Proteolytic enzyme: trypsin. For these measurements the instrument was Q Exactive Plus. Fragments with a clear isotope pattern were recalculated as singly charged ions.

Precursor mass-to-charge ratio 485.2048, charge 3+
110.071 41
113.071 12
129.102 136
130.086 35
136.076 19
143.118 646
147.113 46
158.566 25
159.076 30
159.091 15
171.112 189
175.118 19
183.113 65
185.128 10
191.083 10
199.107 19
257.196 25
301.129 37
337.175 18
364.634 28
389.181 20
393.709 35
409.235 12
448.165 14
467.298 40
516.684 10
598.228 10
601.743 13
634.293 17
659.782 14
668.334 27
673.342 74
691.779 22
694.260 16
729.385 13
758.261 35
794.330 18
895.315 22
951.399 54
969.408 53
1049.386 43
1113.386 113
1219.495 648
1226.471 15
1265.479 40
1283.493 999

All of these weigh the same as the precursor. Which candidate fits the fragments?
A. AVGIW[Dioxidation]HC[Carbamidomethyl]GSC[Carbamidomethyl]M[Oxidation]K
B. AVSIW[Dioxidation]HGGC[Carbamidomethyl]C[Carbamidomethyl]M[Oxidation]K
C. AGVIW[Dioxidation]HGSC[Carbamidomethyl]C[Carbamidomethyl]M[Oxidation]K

A; AVGIW[Dioxidation]HC[Carbamidomethyl]GSC[Carbamidomethyl]M[Oxidation]K.

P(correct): 90%
Ion assignments: y1+ = 147.113; y5+ = 598.228; y6+ = 758.261; y7+ = 895.315; y7++ = 448.165; y8+ = 1113.386; y9+ = 1226.471; y10+ = 1283.493; y11++ = 691.779; b2+ = 171.112; y1-H2O+ = 129.102; y1-NH3+ = 130.086; y6-CH4SO+ = 694.260; y8-CH4SO+ = 1049.386; y10-CH4SO+ = 1219.495; y10-H2O+ = 1265.479; y11-CH4SO++ = 659.782; a2+ = 143.118; int. GIW[Dioxidation] = 389.181; immonium H = 110.071; immonium W = 159.091